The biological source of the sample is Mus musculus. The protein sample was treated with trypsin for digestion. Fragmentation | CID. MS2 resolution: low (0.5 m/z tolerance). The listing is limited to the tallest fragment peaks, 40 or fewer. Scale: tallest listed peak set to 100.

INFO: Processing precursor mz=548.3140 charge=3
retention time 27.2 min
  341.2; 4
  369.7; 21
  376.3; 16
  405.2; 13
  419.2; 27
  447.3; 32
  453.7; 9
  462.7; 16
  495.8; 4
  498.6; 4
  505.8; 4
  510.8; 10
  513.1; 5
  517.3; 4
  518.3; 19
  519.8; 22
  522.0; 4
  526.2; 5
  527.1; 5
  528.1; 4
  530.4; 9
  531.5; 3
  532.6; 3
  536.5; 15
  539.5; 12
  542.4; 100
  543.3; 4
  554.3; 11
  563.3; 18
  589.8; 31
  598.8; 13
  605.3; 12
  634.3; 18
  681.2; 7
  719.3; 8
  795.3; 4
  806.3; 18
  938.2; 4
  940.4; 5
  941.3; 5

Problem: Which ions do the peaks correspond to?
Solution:
- y1, 376.3
- y2, 447.3
- y3, 518.3
- y4, 605.3
- y5, 719.3
- y6, 806.3
- b4, 681.2
- b4++, 341.2
- b5++, 369.7
- b6++, 419.2
- b7++, 462.7
- b8++, 519.8
- b9++, 563.3
- b10++, 598.8
- b11++, 634.3
- b3-H2O, 526.2
- b8-H2O++, 510.8
- b9-H2O++, 554.3
- b10-H2O++, 589.8
- b7-H2O++ or y7++, 453.7
- precursor-H2O+++, 542.4

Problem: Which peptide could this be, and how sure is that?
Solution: (tmt)-NVTHGVSNSAAK(tmt)
Assignment confidence: almost certain, 99%

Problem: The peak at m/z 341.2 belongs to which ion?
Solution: The identity of the m/z 341.2 peak is b4++: the first 4 residues (NVTH), charge 2+.